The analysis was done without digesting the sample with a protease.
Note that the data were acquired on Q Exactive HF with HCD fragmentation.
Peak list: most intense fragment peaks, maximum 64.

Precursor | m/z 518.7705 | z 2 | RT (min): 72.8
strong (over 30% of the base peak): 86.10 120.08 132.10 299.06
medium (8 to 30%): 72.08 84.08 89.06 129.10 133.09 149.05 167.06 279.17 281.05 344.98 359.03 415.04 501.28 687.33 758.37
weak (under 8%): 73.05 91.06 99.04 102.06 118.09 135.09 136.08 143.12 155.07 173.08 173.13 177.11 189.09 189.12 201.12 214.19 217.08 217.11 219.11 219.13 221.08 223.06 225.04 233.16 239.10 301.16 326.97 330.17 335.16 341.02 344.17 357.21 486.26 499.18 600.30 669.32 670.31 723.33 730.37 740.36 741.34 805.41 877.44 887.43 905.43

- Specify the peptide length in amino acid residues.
  The peptide is 9 residues long.

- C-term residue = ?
  Leucine or isoleucine [L/I].

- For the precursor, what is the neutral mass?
  1035.526 Da, the result of (m/z minus 1.00728) times 2.

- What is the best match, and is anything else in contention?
    KLDENSAFL, 99%

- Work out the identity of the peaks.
  - 132.10: y1
- 279.17: y2
- 357.21: b3
- 486.26: b4
- 600.30: b5
- 687.33: b6
- 344.17: b6(2+)
- 758.37: b7
- 905.43: b8
- 669.32: b6-H2O
- 670.31: b6-NH3
- 335.16: b6-H2O(2+)
- 740.36: b7-H2O
- 741.34: b7-NH3
- 887.43: b8-H2O
- 214.19: a2
- 730.37: a7
- 877.44: a8
- 219.11: internal AF
- 84.08: immonium K-NH3
- 86.10: immonium L/I
- 102.06: immonium E
- 120.08: immonium F

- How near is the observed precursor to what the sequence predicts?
  The deviation from the calculated m/z of 518.7691 is +2.7 ppm.